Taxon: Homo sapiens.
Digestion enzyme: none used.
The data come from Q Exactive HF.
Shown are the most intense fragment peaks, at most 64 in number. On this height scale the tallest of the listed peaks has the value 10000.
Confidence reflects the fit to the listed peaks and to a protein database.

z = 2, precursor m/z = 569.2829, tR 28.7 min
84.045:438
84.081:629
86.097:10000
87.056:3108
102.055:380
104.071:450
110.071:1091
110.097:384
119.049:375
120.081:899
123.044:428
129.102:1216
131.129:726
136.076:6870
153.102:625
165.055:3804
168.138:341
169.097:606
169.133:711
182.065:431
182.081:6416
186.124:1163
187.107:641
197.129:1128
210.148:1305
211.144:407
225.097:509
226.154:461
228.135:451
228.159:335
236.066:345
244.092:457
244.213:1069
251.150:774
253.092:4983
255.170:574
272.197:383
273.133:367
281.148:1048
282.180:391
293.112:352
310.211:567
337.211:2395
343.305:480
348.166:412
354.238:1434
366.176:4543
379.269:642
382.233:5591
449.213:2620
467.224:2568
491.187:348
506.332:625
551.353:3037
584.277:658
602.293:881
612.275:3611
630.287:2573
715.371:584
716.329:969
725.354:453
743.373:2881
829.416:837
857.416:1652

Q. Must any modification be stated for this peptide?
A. No.

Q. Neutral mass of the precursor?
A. Subtract 1.00728 from the m/z and multiply the result by 2: 1136.551 Da.

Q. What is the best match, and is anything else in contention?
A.
#1 DHLTYLNVY: confident

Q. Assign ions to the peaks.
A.
ion	m/z
immonium L/I	86.097
immonium Y	136.076
y1+	182.081
b2+	253.092
b3+	366.176
b5-H2O+	612.275
immonium N	87.056
b6+	743.373
b4-H2O+	449.213
b5+	630.287
b4+	467.224
b7+	857.416
immonium H	110.071
y2+	281.148
a5+	602.293
a7+	829.416
internal HL	251.150
a2+	225.097
b6-H2O+	725.354
internal LN	228.135
b3-H2O+	348.166

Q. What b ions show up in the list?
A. b2, b3, b4, b5, b6 and b7.

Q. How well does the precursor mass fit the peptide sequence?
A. The theoretical m/z is 569.2824, which gives an error of +0.9 ppm.

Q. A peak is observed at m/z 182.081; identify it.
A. For m/z 182.081, the assignment is y1+: the last residue (Y), charge 1+.